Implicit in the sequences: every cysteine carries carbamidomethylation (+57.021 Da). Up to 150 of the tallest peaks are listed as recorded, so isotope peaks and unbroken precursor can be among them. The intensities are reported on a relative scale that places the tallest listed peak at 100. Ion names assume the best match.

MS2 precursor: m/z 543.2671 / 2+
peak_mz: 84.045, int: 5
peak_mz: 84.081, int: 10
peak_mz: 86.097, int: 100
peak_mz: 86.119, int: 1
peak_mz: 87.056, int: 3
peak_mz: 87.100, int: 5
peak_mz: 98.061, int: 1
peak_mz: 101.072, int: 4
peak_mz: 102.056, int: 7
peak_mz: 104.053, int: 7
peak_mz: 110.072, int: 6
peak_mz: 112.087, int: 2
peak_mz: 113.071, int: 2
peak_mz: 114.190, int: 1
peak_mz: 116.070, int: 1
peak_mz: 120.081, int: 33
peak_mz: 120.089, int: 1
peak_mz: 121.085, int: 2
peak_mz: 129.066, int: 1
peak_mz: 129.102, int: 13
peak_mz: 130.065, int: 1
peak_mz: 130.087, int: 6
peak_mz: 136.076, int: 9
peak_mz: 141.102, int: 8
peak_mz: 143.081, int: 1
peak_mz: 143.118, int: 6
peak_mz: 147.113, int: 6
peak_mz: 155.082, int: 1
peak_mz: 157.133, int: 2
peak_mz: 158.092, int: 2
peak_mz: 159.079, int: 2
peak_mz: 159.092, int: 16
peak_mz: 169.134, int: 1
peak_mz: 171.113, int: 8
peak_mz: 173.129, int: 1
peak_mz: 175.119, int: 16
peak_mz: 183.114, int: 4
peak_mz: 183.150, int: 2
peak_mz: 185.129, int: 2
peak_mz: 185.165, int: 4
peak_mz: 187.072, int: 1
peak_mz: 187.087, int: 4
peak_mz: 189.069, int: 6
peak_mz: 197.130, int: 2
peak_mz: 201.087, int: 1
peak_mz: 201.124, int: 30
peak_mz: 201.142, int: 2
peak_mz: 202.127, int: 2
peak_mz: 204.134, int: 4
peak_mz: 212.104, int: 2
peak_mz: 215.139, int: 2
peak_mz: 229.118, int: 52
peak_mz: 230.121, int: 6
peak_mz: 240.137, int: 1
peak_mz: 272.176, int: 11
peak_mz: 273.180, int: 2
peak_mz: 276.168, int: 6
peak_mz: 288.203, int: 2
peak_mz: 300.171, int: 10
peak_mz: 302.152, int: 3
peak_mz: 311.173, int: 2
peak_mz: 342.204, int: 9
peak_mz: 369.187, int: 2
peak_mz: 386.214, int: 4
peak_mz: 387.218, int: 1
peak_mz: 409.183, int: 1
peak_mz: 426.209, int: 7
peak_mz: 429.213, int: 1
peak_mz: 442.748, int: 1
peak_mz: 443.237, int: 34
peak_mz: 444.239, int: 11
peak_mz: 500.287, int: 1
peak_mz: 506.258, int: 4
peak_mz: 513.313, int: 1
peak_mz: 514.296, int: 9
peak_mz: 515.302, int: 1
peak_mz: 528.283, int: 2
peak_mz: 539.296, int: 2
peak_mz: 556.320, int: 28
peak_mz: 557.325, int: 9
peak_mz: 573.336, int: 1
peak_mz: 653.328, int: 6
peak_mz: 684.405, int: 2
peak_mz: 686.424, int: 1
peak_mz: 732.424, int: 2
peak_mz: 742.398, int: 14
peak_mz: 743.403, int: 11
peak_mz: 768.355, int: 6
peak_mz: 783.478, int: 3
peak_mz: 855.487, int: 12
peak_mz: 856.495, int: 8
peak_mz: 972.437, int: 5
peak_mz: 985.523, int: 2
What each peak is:
| m/z | ion |
|---|---|
| 175.119 | y1 |
| 276.168 | y2 |
| 506.258 | y4 |
| 653.328 | y5 |
| 768.355 | y6 |
| 972.437 | y8 |
| 171.113 | b2 |
| 158.092 | y1-NH3 |
| 300.171 | b3-H2O |
| 143.118 | a2 |
| 84.045 | Imm-E-H2O |
| 86.097 | Imm-L/I |
| 102.056 | Imm-E |
| 112.087 | Imm-R-NH3 |
| 120.081 | Imm-F |
| 87.100 | Imm-L/I 13C |
| 121.085 | Imm-F 13C |
First choice: LGFDFTETR
Conf.: 0.99
Close rivals: -
Mods: none | Calculated monoisotopic mass: 1084.5189 Da | Mass error: +0.7 ppm | Residues whose order the peaks leave open: T6-E7

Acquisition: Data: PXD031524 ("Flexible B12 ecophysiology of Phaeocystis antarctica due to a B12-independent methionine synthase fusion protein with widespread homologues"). Taxonomy: Phaeocystis antarctica. The study examines how the Antarctic haptophyte Phaeocystis antarctica responds to a matrix of iron and vitamin B12 conditions, testing whether it requires B12. Cultures were analysed by label-free shotgun proteomics with proteogenomics, which detected a B12-independent methionine synthase fusion protein (MetE-fusion). Cleaved with trypsin. Instrument used: Q Exactive.